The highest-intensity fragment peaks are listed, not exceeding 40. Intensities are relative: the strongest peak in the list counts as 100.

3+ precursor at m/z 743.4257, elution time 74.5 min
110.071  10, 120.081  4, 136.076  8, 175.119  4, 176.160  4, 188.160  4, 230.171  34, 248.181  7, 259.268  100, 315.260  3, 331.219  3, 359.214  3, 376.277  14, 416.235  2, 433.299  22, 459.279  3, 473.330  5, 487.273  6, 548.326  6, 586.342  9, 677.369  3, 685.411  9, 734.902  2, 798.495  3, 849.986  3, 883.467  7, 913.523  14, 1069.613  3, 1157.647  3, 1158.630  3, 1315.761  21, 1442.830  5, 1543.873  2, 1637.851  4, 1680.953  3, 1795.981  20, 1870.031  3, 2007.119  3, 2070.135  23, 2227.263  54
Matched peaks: 230.171 -> intact tag, 331.219 -> a1, 359.214 -> b1, 376.277 -> y1, 416.235 -> b2, 433.299 -> y2, 459.279 -> a3, 487.273 -> b3, 548.326 -> y3, 586.342 -> b4, 677.369 -> y4, 685.411 -> b5, 798.495 -> b6, 913.523 -> b7, 1069.613 -> b9, 1315.761 -> y10, 1543.873 -> y12, 1680.953 -> b14, 1795.981 -> b15
Leading candidate: (+229.16)-EGAVVIDVGVNRLEN(+0.98)GK(+229.16), probability 99%
Calculated mass: 2227.2578 Da
Backbone bonds with an ion: 12 of 16
Observed mass: 2227.255 Da
Residues whose order the peaks leave open: V8-G9, V10-L13

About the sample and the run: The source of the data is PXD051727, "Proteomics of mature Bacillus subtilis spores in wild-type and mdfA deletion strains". The sample comes from Bacillus subtilis PY79. Sample conditions: strain: PY79; material: mature spores; extract: high pH reversed-phase peptide fraction; fraction: 3. The sample was digested using trypsin. Tandem mass spectra were obtained on Orbitrap Fusion.